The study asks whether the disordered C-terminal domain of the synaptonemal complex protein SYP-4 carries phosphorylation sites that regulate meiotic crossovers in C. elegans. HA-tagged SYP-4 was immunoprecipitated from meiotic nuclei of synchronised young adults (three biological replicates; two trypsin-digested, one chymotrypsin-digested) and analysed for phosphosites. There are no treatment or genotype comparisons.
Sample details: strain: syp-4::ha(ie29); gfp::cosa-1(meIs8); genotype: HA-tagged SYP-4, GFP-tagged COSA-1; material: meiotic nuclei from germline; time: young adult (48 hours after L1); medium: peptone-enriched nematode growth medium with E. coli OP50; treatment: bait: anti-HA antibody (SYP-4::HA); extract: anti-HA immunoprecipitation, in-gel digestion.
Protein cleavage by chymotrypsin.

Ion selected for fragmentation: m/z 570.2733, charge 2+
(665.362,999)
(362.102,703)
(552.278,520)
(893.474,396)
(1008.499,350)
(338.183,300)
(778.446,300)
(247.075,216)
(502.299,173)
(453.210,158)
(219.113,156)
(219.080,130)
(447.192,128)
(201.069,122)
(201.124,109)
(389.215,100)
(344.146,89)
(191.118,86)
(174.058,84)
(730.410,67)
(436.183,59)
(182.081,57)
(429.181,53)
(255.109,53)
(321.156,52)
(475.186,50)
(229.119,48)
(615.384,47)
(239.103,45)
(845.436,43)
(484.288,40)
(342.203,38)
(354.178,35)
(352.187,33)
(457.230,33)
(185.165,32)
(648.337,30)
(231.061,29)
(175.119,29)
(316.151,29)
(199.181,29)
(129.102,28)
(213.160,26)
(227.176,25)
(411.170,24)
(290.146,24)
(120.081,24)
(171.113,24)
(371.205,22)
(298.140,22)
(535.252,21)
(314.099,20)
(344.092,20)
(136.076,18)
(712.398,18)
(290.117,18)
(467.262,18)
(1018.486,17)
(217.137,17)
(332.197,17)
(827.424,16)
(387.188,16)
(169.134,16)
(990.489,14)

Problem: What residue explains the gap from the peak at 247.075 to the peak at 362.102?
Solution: The spacing of 115.027 matches aspartate (D), whose residue mass is 115.027.

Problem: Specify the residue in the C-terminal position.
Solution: Tyrosine, symbol Y.

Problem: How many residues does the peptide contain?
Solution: It has 9 residues.

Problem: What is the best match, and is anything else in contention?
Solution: MDDILVDRY
Conf.: confident, 99%

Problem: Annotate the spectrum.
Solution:
665.362 y5
362.102 b3
552.278 y4
893.474 y7
1008.499 y8
338.183 y2
778.446 y6
247.075 b2
453.210 y3
219.080 a2
447.192 a4
201.124 internal DI-CO
344.146 internal DDI
436.183 y3-NH3
182.081 y1
321.156 y2-NH3
475.186 b4
229.119 internal DI
484.288 internal LVDR
342.203 internal DIL
457.230 internal DDIL
185.165 internal LV-CO
648.337 y5-NH3
231.061 internal DD
199.181 internal IL-CO
213.160 internal LV
227.176 internal IL
371.205 internal VDR
535.252 y4-NH3
344.092 b3-H2O
136.076 immonium Y
990.489 y8-H2O

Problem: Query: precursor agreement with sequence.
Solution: A theoretical m/z of 570.2737 puts the error at -0.7 ppm.

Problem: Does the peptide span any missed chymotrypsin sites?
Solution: The missed-cleavage count is 1, with no cut after L5.

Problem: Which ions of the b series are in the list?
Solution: b2, b3 and b4.

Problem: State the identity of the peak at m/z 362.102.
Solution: m/z 362.102: b3, the first 3 residues (MDD), charge 1+.